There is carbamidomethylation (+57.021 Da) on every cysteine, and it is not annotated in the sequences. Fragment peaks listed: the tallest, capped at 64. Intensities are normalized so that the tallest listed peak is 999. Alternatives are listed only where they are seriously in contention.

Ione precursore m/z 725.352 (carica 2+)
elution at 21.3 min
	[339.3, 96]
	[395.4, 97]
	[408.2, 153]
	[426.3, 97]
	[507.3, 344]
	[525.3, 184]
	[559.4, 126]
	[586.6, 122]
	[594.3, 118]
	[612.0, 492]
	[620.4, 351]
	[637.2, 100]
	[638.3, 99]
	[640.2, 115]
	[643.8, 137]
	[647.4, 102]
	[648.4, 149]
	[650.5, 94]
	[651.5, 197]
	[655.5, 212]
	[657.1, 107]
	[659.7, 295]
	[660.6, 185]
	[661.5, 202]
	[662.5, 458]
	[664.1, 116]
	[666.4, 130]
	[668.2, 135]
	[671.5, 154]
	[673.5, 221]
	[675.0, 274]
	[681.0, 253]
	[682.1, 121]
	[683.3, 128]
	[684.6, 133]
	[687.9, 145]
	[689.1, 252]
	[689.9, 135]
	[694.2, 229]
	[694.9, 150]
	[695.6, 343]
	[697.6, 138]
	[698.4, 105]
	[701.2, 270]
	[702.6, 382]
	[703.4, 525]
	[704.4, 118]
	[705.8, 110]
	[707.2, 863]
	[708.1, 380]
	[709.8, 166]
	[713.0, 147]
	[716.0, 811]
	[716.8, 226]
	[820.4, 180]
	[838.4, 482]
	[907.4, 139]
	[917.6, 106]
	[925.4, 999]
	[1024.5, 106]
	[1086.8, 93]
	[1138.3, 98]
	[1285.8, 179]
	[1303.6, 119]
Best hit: [Gln->pyro-Glu]-QVAGSVSGSGNQTFK
Estimated confidence: very strong
Modified residues: cyclisation to pyroglutamate on the N-terminus
Calculated mass: 1448.6896 Da
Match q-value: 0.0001
Interpreted peaks: 637.2 [y5]; 694.2 [y6]; 838.4 [y8]; 925.4 [y9]; 1024.5 [y10]; 620.4 [y13²⁺]; 339.3 [b4]; 426.3 [b5]; 525.3 [b6]; 1303.6 [b14]; 820.4 [y8-H2O]; 907.4 [y9-H2O]; 408.2 [b5-H2O]; 507.3 [b6-H2O]; 594.3 [b7-H2O]; 716.0 [parent-H2O²⁺]

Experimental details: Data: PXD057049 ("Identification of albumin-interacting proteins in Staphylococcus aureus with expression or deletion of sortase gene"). Organism of origin: Staphylococcus aureus. Experimental condition: genotype: wild type; treatment: albumin bait; extract: albumin pull-down. Protease for the digest: trypsin. The peptide ions were fragmented by CID; the mass spectrometer was LTQ Orbitrap Elite. MS2 resolution: low (0.5 m/z tolerance).